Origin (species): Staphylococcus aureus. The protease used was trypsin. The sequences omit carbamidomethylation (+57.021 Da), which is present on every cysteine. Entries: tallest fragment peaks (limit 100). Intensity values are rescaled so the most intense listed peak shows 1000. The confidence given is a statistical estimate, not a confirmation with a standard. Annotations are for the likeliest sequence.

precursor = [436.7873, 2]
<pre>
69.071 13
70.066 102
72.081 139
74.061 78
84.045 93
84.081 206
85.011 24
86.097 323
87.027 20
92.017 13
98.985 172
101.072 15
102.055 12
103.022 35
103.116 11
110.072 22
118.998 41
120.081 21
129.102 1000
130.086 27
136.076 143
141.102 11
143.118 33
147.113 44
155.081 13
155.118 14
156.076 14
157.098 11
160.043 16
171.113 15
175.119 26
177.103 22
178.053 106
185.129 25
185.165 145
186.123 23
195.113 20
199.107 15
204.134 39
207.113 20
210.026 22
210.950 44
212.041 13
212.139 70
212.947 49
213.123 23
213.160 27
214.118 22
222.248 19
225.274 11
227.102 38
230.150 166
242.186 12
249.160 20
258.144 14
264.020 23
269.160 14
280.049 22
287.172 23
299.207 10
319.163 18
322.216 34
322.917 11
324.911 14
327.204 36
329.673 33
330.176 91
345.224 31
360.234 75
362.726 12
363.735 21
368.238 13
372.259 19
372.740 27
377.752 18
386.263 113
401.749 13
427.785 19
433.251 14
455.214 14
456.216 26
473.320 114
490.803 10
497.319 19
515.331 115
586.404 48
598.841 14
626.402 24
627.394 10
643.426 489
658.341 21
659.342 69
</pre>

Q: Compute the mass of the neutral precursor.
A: Taking the proton mass 1.00728 off the m/z and then multiplying by 2 gives 871.560 Da.

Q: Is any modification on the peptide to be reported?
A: No, none to report.

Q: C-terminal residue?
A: The residue is lysine (K).

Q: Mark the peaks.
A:
147.113	y1+
360.234	y3+
473.320	y4+
586.404	y5+
643.426	y6+
322.216	y6++
386.263	y7++
230.150	b2+
287.172	b3+
363.735	b7++
129.102	y1-H2O+
130.086	y1-NH3+
626.402	y6-NH3+
377.752	y7-NH3++
212.139	b2-H2O+
213.123	b2-NH3+
269.160	b3-H2O+
74.061	a1+
427.785	precursor-H2O++
299.207	internal KGI
84.081	imm K-NH3
86.097	imm L/I

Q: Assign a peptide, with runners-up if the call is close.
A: TKGILGRK
Confidence: 98%
Alternative assignments: n/a

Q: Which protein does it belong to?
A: Large ribosomal subunit protein uL3 (rplC, P60448), residues 2 to 9.

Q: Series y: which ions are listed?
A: y1, y3, y4, y5, y6 and y7.